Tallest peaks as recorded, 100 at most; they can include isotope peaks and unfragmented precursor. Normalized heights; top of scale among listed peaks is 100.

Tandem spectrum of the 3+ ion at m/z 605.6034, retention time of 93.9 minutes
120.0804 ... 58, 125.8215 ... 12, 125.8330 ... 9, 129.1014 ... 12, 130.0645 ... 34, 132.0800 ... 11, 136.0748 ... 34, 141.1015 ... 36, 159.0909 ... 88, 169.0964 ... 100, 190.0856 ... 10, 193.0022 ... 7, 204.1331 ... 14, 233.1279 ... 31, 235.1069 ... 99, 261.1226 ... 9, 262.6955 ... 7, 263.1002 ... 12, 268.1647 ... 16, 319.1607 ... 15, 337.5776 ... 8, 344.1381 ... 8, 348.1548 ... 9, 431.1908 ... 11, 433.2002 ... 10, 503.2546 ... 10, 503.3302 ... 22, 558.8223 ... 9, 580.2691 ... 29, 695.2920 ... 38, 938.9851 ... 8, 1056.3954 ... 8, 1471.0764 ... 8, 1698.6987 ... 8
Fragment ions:
169.0964: PA internal
235.1069: a2+
159.0909: imm(W)
120.0804: imm(F)
695.2920: y6+
141.1015: PA-CO internal
136.0748: imm(Y)
233.1279: PY-CO internal
580.2691: y5+
268.1647: PAV internal
319.1607: y3+
204.1331: y2+
129.1014: y1-H2O+
263.1002: b2+
431.1908: b4+
433.2002: y4+
261.1226: PY internal
348.1548: y6++
Proposed sequence: DFPAVPYSGWDFNDGK
Match confidence: fairly high, 90%
Alternatives: none
Precursor mass error: -3.5 ppm
Intensity explained: 78%
Backbone bonds with an ion: 7 of 15
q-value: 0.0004
Residues the ladder does not order: D1-F2, P3-A4, V5-W10, G15-K16

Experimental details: Species in the dataset: Mycobacterium tuberculosis and Homo sapiens. Protease used: trypsin. The instrument was Q Exactive, and the fragmentation method was HCD.